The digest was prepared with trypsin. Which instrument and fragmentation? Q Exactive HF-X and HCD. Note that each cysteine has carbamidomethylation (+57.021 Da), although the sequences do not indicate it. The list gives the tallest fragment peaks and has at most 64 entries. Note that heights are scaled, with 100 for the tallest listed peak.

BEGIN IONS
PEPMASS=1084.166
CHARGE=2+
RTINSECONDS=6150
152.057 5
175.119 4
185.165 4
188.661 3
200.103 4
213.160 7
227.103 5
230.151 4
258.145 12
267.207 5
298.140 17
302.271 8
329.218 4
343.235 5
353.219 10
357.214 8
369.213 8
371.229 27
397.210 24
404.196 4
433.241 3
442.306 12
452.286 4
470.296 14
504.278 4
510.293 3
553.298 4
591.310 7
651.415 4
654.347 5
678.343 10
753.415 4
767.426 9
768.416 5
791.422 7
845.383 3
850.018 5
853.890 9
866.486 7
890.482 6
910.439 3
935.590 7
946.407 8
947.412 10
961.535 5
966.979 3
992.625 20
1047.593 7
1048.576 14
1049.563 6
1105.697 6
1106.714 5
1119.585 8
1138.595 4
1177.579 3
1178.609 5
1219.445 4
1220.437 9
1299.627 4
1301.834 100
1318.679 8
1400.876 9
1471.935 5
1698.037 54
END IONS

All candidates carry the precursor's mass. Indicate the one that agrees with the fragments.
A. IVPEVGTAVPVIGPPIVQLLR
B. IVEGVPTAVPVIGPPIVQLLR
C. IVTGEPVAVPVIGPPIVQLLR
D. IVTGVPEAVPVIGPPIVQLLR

D, namely IVTGVPEAVPVIGPPIVQLLR.

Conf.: very strong
Peaks accounted for: 1301.834 = y12 | 1698.037 = y16 | 371.229 = b4 | 397.210 = internal VPEA | 992.625 = y9 | 298.140 = internal PEA | 470.296 = b5 | 258.145 = internal VTG | 353.219 = b4-H2O | 1400.876 = y13 | 767.426 = b8 | 357.214 = internal VTGV | 866.486 = b9 | 935.590 = y8 | 213.160 = b2 | 1105.697 = y10 | 227.103 = internal PE | 1471.935 = y14 | 343.235 = a4 | 651.415 = y12 2+ | 175.119 = y1 | 185.165 = a2 | 452.286 = b5-H2O